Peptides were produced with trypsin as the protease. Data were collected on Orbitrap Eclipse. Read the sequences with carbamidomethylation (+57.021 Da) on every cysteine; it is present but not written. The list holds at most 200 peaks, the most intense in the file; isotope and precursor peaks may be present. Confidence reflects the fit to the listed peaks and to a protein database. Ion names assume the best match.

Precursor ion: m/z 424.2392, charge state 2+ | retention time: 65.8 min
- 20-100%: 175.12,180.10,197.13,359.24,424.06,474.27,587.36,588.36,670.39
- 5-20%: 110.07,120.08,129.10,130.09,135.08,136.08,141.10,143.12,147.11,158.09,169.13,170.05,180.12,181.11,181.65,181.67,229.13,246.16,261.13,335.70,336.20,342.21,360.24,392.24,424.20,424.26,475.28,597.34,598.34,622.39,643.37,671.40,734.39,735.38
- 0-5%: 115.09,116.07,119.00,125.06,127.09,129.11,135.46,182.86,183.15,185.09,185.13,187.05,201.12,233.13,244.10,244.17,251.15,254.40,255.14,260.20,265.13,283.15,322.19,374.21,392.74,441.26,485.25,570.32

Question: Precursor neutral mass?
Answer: Computed: 846.464 Da. Method: (m/z − 1.00728) × 2.

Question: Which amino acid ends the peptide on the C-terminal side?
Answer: Arginine, written R.

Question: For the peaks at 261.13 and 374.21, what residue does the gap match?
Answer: The interval measures 113.08 and matches leucine or isoleucine (L/I), residue mass 113.08.

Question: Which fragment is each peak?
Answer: y1 = 175.12 | y2 = 246.16 | y3 = 359.24 | y4 = 474.27 | y5 = 587.36 | y6 = 734.39 | b2 = 261.13 | b3 = 374.21 | y1-NH3 = 158.09 | y2-NH3 = 229.13 | y5-NH3 = 570.32 | y6-CH4SO = 670.39 | b2-CH4SO = 197.13 | a2 = 233.13 | precursor-CH4SO++ = 392.24 | internal-IA = 185.13 | y3 iso1 = 360.24 | precursor-CH4SO++ iso1 = 392.74 | y4 iso1 = 475.28 | y5 iso1 = 588.36 | y6-CH4SO iso1 = 671.40

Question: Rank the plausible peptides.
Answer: LM[Oxidation]LDIAR [0.99]

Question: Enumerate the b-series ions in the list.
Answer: b2 and b3.

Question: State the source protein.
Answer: Conserved protein similar to jag protein (Rv3920c, O53598), residues 113 to 119.

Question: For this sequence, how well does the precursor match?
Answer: The error is +0.6 ppm, given a calculated m/z of 424.2389.

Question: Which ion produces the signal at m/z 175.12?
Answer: m/z 175.12 is labelled y1, which refers to the last residue (R), charge 1+.